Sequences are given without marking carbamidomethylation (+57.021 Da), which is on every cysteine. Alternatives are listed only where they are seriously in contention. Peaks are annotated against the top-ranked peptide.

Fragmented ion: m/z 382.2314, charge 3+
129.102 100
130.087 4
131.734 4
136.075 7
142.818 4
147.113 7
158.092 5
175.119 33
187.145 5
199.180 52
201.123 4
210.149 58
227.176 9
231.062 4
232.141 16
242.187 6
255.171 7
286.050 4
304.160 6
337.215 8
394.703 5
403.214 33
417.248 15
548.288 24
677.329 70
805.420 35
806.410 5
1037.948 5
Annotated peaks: 158.09: y1-NH3; 175.12: y1; 199.18: a2; 227.18: b2; 242.19: LK internal; 304.16: y2; 394.70: y6-NH3++; 403.21: y6++; 417.25: y3; 548.29: y4; 677.33: y5; 805.42: y6
Peptide: LLLKEMLER (0.99)
Error: +3.3 ppm | Explained intensity: 55% | Species: Homo sapiens | Precursor neutral mass: 1143.672 Da

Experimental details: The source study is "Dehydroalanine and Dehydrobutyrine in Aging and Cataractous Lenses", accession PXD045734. Sample species: Homo sapiens. Recorded for this sample: material: lens fiber cells; extract: urea-insoluble fraction; lens region: cortex. The sample was digested using trypsin. Instrument = Q Exactive; fragmentation = HCD.